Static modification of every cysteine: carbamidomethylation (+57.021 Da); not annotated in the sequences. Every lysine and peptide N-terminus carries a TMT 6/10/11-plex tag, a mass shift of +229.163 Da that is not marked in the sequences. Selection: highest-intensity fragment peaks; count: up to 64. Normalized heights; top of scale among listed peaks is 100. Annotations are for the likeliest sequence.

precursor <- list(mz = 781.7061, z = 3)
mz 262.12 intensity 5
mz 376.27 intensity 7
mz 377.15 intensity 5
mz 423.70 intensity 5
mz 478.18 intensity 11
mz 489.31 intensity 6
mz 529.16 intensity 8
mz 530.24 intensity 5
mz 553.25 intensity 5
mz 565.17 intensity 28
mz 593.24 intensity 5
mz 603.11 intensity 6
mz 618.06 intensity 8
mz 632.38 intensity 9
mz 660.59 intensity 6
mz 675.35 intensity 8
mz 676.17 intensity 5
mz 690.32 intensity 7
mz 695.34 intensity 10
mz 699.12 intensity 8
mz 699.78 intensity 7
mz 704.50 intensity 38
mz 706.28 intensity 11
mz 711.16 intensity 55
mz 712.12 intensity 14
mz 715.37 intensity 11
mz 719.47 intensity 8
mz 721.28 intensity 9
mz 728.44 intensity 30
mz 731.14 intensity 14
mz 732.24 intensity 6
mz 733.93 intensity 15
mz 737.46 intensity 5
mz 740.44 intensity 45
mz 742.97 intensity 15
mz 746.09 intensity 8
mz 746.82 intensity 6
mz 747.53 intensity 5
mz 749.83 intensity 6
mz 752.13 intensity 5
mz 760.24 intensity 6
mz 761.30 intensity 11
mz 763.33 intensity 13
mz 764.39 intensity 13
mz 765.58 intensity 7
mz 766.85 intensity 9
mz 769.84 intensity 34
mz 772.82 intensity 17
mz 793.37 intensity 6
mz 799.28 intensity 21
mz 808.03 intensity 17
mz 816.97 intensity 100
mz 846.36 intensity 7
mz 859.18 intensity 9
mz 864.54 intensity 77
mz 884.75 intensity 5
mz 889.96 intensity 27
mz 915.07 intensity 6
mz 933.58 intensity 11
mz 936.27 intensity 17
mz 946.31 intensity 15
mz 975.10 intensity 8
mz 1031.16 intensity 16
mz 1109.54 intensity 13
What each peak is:
| m/z | ion |
|---|---|
| 262.12 | y2 |
| 478.18 | y4 |
| 565.17 | y5 |
| 728.44 | y6 |
| 859.18 | y7 |
| 946.31 | y8 |
| 1109.54 | y9 |
| 740.44 | y13²⁺ |
| 593.24 | b3 |
| 706.28 | b4 |
| 793.37 | b5 |
| 864.54 | b6 |
| 553.25 | b9²⁺ |
| 618.06 | b10²⁺ |
| 742.97 | b12²⁺ |
| 889.96 | b14²⁺ |
| 766.85 | y14-H2O²⁺ |
| 690.32 | b11-H2O²⁺ |
| 733.93 | b12-H2O²⁺ |
| 799.28 | b13-H2O²⁺ |
| 975.10 | b16-H2O²⁺ |
| 933.58 | b15²⁺ or a7 |
Leading candidate: LSYLSAPGSEYSMYSTDSR [confident]
Mods: only the fixed ones
Molecular formula: C99[13C]4H156N23[15N]O36S
Share of listed intensity explained: 41%
Backbone bonds with an ion: 12 of 18
Protein: Tight junction protein 1 (TJP1, Q07157)
Taxon: Homo sapiens

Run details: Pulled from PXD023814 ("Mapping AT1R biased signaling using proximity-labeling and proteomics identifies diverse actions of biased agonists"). Species of origin: Homo sapiens. Conditions of this sample: material: cells (streptavidin-enriched proximity-labeled proteins); genotype: doxycycline-inducible AT1R-APEX overexpression; extract: biotin-streptavidin enrichment; method: TMT multiplexed labeling, Orbitrap. Digestion: trypsin. Fragmented using CID. Expect fragment mass errors of up to 0.5 m/z.